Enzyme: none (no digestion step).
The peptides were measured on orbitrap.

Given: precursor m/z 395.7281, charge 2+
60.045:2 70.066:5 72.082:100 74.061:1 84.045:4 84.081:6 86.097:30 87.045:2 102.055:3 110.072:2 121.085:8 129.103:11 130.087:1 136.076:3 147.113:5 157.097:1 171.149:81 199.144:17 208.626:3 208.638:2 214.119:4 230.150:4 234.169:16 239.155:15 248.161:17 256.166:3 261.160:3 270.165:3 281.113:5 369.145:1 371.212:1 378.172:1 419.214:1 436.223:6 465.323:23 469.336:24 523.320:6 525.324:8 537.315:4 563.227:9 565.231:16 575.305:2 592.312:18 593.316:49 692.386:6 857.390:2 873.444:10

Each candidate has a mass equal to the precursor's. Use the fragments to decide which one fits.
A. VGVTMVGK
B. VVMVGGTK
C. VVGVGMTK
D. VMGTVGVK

Answer: C (VVGVGMTK). Matched b and y ions: 3 for A, 4 for B, 6 for C and 1 for D.

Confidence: 0.98
Peak identities: {"147.113": "y1+ +K", "248.161": "y2+ +T", "436.223": "y4+ +GM", "592.312": "y6+ +GV", "199.144": "b2+ +VV", "256.166": "b3+ +G", "129.103": "y1-H2O+", "130.087": "y1-NH3+", "230.150": "y2-H2O+", "171.149": "a2+", "157.097": "VG internal", "214.119": "GVG internal", "72.082": "imm V", "74.061": "imm T", "84.081": "imm K-NH3"}